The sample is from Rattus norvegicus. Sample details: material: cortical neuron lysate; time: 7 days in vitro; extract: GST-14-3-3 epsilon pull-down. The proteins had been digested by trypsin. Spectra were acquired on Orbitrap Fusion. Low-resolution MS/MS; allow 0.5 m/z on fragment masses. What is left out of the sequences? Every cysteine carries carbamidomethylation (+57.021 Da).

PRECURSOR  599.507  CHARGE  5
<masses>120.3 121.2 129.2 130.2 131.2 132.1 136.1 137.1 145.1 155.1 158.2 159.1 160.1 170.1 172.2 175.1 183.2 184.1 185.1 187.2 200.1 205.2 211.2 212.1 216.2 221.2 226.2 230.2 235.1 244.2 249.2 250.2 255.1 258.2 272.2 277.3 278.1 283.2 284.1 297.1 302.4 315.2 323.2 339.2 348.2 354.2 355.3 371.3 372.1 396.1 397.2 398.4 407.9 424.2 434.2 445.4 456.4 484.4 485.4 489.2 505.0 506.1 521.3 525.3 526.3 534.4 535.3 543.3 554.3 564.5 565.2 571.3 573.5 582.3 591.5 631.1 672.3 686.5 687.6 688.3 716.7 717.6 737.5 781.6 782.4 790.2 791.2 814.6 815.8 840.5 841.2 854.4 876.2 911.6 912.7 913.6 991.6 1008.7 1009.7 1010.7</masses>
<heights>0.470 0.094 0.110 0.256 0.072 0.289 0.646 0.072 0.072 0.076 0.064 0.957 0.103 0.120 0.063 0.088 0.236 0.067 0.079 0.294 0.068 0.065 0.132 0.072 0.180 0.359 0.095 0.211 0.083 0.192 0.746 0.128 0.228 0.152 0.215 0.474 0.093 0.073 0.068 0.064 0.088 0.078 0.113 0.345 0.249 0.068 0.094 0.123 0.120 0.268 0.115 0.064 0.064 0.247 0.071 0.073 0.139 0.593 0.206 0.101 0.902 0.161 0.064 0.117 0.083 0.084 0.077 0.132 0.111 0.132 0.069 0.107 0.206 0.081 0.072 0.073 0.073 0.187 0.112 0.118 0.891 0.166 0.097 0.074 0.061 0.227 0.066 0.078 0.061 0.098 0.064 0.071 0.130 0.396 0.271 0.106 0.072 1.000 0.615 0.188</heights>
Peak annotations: y1 (120.3); y2 (249.2); b5 (573.5); b4-H2O (484.4); b9-H2O (991.6); b4-H2O M+1 (485.4)
Peptide matches: {"MKNQANKPPLEVSNPTVISPGKNNDAET": "90%"}
Molecular formula: C126H209N37O45S | Theoretical neutral mass: 2992.4924 Da | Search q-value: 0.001 | Protein match: RCG57398, isoform CRA_b (rCG_57398, A6JP40) | Observed mass: 2992.499 Da